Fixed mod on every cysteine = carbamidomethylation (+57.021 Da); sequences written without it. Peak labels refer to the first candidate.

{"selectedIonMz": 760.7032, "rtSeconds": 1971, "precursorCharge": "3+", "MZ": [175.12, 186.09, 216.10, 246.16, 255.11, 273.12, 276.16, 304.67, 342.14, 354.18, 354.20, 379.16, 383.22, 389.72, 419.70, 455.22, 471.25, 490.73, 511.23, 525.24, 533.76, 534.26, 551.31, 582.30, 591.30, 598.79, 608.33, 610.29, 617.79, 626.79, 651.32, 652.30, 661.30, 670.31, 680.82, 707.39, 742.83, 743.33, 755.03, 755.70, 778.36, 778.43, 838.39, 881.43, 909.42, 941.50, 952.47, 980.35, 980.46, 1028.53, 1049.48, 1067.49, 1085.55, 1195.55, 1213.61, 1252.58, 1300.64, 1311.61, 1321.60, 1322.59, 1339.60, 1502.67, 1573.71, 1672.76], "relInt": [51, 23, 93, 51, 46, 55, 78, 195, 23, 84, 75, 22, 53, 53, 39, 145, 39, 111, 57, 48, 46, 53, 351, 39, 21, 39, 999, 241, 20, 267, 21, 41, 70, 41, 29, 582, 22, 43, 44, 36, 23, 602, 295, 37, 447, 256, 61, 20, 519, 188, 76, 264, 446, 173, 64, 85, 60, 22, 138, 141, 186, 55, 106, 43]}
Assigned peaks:
y1 +R: 175.12
y2 +A: 246.16
y3 +H: 383.22
y5 +PA: 551.31
y5²⁺: 276.16
y6 +G: 608.33
y6²⁺: 304.67
y7 +V: 707.39
y7²⁺: 354.20
y8 +A: 778.43
y8²⁺: 389.72
y9 +Y: 941.50
y9²⁺: 471.25
y10 +S: 1028.53
y11 +G: 1085.55
y12 +Q: 1213.61
y13 +S: 1300.64
b5: 511.23
b6 +V: 610.29
b7²⁺ +P: 354.18
b8 +M: 838.39
b8²⁺: 419.70
b9 +A: 909.42
b9²⁺: 455.22
b10 +A: 980.46
b10²⁺: 490.73
b11 +S: 1067.49
b12 +Q: 1195.55
b13 +G: 1252.58
b13²⁺: 626.79
b14 +S: 1339.60
b14²⁺: 670.31
b15 +Y: 1502.67
b16 +A: 1573.71
b17 +V: 1672.76
y6-NH3: 591.30
b11-H2O: 1049.48
b11-H2O²⁺: 525.24
b13-H2O²⁺: 617.79
b14-H2O: 1321.60
b14-H2O²⁺: 661.30
b15-H2O²⁺: 742.83
b16-H2O²⁺: 778.36
a6: 582.30
a9: 881.43
a10: 952.47
a14: 1311.61
parent-NH3³⁺: 755.03
internal QG: 186.09
internal SQ: 216.10
internal SQG-H2O: 255.11
internal SQG: 273.12
internal GSYA: 379.16
b14-H2O iso1: 1322.59
Peptide: [-17.0265]-QDGARVPMAASQGSYAVGPAHAR
How sure: 99%
Modified residues: cyclisation to pyroglutamate on the N-terminus
Molecular formula: C96H150N32O31S
Calculated monoisotopic mass: 2279.0865 Da
Precursor error: +0.5 ppm
Explained intensity: 96%
Cleavages seen: 17 of 22
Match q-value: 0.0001
Precursor neutral mass: 2279.088 Da

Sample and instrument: Organism of origin: Synechocystis sp. PCC 6803 substr. GT-I. Sample details: strain: PCC 6803 substrain GT-I; material: cells; medium: BG-11; setting: turbidostat photobioreactor, artificial day-night light regime, 7% CO2. Proteins were subjected to digestion with trypsin. Tandem mass spectra were obtained on Q Exactive HF by means of HCD fragmentation.